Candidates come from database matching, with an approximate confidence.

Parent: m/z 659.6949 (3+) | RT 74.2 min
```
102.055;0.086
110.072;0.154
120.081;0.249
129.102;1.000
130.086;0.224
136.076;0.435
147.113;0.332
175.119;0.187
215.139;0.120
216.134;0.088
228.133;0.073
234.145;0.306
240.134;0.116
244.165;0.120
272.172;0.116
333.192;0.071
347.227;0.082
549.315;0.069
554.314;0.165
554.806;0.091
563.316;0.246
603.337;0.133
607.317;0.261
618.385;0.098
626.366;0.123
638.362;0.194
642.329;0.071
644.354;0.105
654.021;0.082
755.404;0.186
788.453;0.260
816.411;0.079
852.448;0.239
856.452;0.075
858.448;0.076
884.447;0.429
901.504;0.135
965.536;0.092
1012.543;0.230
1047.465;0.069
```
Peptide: INRIEEEKISM(ox)ASLLSK [high, 99%]
Formula: C84H149N23O29S; Mass error: +0.8 ppm; Backbone bonds with an ion: 10 of 16
What each peak is:
102.055 imm E
129.102 y1-H2O
130.086 y1-NH3
147.113 y1
216.134 y2-H2O
228.133 b2
234.145 y2
347.227 y3
554.314 b9-H2O(2+)
554.806 b9-NH3(2+)
563.316 b9(2+)
618.385 y6
626.366 b5
638.362 precursor-CH4SO(3+)
654.021 precursor-NH3(3+)
755.404 b6
788.453 y8-CH4SO
852.448 y8
856.452 a7
884.447 b7
965.536 y9
1012.543 b8

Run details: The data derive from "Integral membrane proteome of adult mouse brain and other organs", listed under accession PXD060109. The specimen is from Mus musculus. The sample: genotype: wild type; material: kidney; extract: integral membrane fraction (carbonate-extracted); time: adult. Digest: trypsin.